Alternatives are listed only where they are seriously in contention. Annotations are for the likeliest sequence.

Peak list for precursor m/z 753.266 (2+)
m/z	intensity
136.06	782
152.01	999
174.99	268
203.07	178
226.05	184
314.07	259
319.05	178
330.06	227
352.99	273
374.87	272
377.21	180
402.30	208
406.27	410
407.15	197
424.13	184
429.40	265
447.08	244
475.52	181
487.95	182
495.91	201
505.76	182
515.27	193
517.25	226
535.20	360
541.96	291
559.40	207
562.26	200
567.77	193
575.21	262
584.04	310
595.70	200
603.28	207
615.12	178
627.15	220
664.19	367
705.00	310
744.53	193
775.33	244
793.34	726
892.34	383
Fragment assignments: 319.05: y3, 406.27: y4, 535.20: y5, 664.19: y6, 793.34: y7, 892.34: y8, 203.07: b2, 517.25: y5-H2O, 775.33: y7-H2O, 603.28: y11-H3PO4^2, 615.12: b6-H3PO4, 174.99: y1 or a2, 744.53: precursor-H2O^2
Putative peptide: DSDT[Phospho]DVEEESSGR
Conf.: fairly confident, 90%
Next best: DS[Phospho]DTDVEEESSGR (doubtful, 5%)
The peaks do not settle the modification site.
PTMs: phosphorylation on T4
Monoisotopic mass: 1504.5203 Da
Matched intensity: 35%
Bonds covered: 7 of 12
Residues whose order the peaks leave open: D1-S2, D3-D5, S11-R13

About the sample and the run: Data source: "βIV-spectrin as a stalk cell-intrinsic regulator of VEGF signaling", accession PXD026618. Source species: Mus musculus. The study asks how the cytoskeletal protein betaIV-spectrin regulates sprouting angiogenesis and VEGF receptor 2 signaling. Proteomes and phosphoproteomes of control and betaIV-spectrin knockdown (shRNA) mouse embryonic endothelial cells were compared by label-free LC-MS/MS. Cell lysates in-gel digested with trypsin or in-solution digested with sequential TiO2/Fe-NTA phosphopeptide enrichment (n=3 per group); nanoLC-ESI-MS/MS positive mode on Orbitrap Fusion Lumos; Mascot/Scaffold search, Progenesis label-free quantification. Recorded for this sample: material: endothelial cells; extract: phosphopeptide enrichment, TiO2. The mass spectrometer was Orbitrap Fusion Lumos. Fragments were measured at unit resolution, so match them within 0.5 m/z.